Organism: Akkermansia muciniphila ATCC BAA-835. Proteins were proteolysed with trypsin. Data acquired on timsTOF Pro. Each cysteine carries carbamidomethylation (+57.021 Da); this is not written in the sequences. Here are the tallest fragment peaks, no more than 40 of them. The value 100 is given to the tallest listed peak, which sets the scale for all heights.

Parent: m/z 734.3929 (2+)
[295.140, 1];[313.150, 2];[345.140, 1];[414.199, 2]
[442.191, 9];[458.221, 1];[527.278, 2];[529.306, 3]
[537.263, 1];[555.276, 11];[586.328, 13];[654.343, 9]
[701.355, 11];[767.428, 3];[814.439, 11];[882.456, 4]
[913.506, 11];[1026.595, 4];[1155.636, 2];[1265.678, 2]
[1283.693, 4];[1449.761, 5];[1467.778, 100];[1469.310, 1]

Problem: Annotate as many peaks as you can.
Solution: 1467.778 parent, 586.328 y6, 555.276 b5, 701.355 y7, 814.439 y8, 913.506 y9, 442.191 b4, 654.343 b6, 1283.693 y12, 882.456 b8, 1026.595 y10, 767.428 b7, 529.306 y5, 527.278 a5, 1265.678 y12-H2O, 1155.636 y11, 313.150 b3, 414.199 a4, 458.221 int SQEI, 295.140 b3-H2O, 537.263 b5-H2O, 345.140 int SQE

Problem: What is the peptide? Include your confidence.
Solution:
1. PSQEIVLDGPGISR | high

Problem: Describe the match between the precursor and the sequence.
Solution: The m/z calculates to 734.3937, so the error is -1.1 ppm.

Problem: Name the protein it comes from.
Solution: Bifunctional protein PyrR (pyrR, B2ULR4), residues 4 to 17.

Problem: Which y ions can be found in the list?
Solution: y5, y6, y7, y8, y9, y10, y11 and y12.

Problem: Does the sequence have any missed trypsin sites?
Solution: None present.